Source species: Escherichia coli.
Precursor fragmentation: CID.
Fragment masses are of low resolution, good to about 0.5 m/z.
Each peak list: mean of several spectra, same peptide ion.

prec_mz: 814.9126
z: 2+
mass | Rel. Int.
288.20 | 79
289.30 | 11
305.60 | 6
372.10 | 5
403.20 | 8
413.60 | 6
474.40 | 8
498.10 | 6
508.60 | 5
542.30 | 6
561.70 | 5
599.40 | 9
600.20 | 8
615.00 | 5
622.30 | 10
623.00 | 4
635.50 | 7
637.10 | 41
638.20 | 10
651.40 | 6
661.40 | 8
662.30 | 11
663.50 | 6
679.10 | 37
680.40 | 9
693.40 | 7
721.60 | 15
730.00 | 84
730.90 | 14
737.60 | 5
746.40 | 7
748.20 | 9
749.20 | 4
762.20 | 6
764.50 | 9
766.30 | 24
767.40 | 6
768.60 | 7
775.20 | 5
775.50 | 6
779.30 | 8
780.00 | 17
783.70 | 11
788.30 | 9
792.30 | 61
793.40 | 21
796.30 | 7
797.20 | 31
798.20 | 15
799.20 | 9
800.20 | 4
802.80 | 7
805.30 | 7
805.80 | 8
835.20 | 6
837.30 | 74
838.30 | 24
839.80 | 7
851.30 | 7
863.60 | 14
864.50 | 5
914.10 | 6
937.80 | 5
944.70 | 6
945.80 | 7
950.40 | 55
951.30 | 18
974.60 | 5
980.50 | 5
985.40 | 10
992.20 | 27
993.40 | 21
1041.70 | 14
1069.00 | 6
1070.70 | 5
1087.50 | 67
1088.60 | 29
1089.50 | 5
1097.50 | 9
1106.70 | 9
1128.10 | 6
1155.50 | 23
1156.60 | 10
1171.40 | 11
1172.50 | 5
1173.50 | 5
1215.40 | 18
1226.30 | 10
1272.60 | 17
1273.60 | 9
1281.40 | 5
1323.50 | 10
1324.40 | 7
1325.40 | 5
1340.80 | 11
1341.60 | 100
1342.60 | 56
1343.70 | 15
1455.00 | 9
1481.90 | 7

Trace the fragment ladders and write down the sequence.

Precursor neutral mass is 1627.811 Da (m/z 814.9126, charge state 2+).

Take water plus a proton (19.018) as the start and read the y series from the C-terminus:
y2 288.20: +269.18 = perhaps L/I + R (order unknown)
y3 403.20: +115.00 = D
y? 637.10: +233.90 = unidentified residues
y? 766.30: +129.20 = E
y? 837.30: +71.00 = A
y? 950.40: +113.10 = L/I
y? 1087.50: +137.10 = H
y? 1215.40: +127.90 = K/Q
y? 1272.60: +57.20 = G
Final y -> MH+: 356.22 = unidentified residues

Reading from the N-terminal end, the b series starts at a proton (1.007):
b? 542.30: +541.29 = unidentified residues
b? 679.10: +136.80 = H
b? 792.30: +113.20 = L/I
b? 863.60: +71.30 = A
b? 1155.50: +291.90 = perhaps E + Y (order unknown)
b? 1341.60: +186.10 = perhaps W, or A + D, or E + G, or S + V (order unknown)
The last b ion falls 269.21 short of MH+ minus water, which corresponds to perhaps L/I + R (order unknown)

Joining the ladders at b 1155.50 and y 637.10: 162.77 = Y
Joining the ladders at b 1155.50 and y 403.20: 71.13 = A

Putting the steps together: [356.22]G(K/Q)HLAEYAD[269.18]. This is not a full sequence. I and L are not distinguished.

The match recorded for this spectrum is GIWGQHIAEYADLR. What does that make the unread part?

356.22 Da is GIW, whose residues add up to 356.185.
269.18 Da is LR, whose residues add up to 269.185.
Total: 1627.811 Da calculated, 1627.811 Da from the precursor.

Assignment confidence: confident
Fragment ions: y2 288.20, y3 403.20, b5 542.30, y10-H2O++ 599.40, y5 637.10, y5 M+1 638.20, b6-H2O 661.40, b6-NH3 662.30, b6 679.10, y12++ 730.00, y6-H2O 748.20, y6 766.30, y6 M+1 767.40, b7-NH3 775.20, b7 792.30, b7 M+1 793.40, prec-H2O++ 805.80, y7 837.30, y7 M+1 838.30, b8 863.60, b8 M+1 864.50, y8 950.40, y8 M+1 951.30, y9 1087.50, y9 M+1 1088.60, b10 1155.50, b10 M+1 1156.60, y10 1215.40, y11 1272.60, y11 M+1 1273.60, b12-H2O 1323.50, b12 1341.60, b12 M+1 1342.60